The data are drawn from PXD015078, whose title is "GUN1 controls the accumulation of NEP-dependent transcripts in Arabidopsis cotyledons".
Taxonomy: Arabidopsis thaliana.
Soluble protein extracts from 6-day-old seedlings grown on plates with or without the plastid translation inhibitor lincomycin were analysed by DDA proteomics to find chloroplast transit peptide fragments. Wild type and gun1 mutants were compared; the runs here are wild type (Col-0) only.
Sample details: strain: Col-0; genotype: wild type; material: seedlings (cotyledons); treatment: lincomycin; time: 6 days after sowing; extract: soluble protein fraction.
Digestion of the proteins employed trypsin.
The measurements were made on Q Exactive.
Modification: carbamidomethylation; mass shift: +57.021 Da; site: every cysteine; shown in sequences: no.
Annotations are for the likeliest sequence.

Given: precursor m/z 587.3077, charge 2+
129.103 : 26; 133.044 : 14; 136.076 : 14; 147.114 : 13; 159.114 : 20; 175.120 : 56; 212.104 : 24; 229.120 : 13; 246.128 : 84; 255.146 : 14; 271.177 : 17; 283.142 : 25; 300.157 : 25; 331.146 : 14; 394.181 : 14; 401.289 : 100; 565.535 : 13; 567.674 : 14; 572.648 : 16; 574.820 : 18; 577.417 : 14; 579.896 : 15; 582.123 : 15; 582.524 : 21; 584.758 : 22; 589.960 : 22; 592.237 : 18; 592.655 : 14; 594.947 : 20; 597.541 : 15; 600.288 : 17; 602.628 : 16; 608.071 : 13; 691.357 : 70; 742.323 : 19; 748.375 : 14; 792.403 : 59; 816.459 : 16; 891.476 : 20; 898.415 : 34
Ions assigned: 175.120 y1+; 691.357 y7+; 792.403 y8+; 891.476 y9+; 212.104 b3+; 283.142 b4+; 255.146 a4+
Leading candidate: GGPAVTPAGSFGR [probable]
Modified residues: none | Formula: C51H80N16O16 | Precursor mass error: +6.0 ppm | Intensity explained: 27% | Backbone bonds with an ion: 5 of 12 | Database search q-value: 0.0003 | Observed mass: 1172.601 Da